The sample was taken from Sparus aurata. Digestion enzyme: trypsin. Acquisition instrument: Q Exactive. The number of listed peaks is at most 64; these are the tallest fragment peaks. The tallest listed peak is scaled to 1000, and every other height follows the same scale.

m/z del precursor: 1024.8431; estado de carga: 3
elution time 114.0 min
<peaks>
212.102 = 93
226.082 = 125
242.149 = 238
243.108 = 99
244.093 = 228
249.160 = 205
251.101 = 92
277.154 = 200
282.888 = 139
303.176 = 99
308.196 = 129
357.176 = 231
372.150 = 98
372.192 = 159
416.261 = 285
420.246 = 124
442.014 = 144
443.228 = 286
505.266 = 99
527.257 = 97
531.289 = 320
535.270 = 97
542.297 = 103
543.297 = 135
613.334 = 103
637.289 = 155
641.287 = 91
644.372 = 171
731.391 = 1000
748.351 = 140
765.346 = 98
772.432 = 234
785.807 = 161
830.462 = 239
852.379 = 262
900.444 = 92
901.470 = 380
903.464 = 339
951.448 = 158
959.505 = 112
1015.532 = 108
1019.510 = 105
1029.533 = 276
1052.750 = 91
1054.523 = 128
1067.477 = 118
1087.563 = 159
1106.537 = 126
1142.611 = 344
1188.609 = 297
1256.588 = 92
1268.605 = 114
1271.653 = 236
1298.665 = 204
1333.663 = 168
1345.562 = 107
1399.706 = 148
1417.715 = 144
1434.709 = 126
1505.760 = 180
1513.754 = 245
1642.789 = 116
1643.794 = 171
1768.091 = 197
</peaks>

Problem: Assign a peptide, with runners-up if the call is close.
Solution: IQNQDSTISTQTLENQELQEQLDLQR
Match confidence: high, 99%

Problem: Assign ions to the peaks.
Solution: b2+ at 242.149; y2+ at 303.176; int(LEN) at 357.176; int(ENQ) at 372.150; y3+ at 416.261; y4+ at 531.289; y5+ at 644.372; y6+ at 772.432; b8+ at 900.444; y7+ at 901.470; y8+ at 1029.533; y9+ at 1142.611; y10+ at 1271.653; y11+ at 1399.706; y12+ at 1513.754; y13+ at 1642.789; y13+ isotope at 1643.794
Probably co-isolated: LYLDQDLTQEVPVDSSVK/2 at m/z 1025.02, with b2+ at 277.154; y4+ at 420.246; b4+ at 505.266; y5+ at 535.270; y7+ at 731.391; b6+ at 748.351; y8+ at 830.462; y9+ at 959.505; y10+ at 1087.563; y11+ at 1188.609